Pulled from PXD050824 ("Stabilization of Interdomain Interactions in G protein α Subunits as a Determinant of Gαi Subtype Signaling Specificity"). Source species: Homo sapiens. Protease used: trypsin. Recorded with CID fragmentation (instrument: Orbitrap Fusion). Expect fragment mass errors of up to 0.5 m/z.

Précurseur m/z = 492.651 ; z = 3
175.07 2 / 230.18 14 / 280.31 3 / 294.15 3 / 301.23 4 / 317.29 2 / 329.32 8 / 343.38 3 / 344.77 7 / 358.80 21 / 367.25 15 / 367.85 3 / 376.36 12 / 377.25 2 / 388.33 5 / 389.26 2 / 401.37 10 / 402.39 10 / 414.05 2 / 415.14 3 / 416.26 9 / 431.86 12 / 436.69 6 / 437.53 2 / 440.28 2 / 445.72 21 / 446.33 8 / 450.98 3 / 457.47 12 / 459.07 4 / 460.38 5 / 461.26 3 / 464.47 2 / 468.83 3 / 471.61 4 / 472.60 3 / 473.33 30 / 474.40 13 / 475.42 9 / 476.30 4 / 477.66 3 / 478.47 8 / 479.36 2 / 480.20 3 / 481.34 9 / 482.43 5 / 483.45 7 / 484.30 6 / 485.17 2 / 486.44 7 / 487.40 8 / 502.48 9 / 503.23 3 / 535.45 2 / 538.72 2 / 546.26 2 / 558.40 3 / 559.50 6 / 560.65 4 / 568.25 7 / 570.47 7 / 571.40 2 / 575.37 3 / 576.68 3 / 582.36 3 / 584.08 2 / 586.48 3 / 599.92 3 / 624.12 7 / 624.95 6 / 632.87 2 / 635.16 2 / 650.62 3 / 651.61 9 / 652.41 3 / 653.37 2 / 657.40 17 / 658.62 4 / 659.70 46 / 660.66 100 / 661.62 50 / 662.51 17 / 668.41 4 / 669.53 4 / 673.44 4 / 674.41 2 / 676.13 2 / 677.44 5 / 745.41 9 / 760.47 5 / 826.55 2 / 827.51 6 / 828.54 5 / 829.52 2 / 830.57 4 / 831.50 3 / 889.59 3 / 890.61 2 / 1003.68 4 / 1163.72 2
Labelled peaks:
ion	m/z
y2	473.33
b2++	358.80
b4++ or y6++	445.72
y2 13C	474.40
y1	376.36
b5++	502.48
a1	559.50
y5	760.47
y4	673.44
b5	1003.68
y3	586.48
y6	889.59
y1 13C	377.25
y4 13C	674.41
Rank 1: [TMT6plex]-K[TMT6plex]ESSLPK[TMT6plex]
Certainty: 99%
PTMs: a TMT 6/10/11-plex tag on the N-terminus, a TMT 6/10/11-plex tag on K1 and a TMT 6/10/11-plex tag on K7
Calculated mass: 1474.9328 Da
Explained intensity: 18%
Cleavages seen: 6 of 6
Protein: Apoptotic chromatin condensation inducer in the nucleus (ACIN1, Q9UKV3)
Protein's organism: Homo sapiens
Precursor neutral mass: 1474.931 Da
Stretches of unproven order: none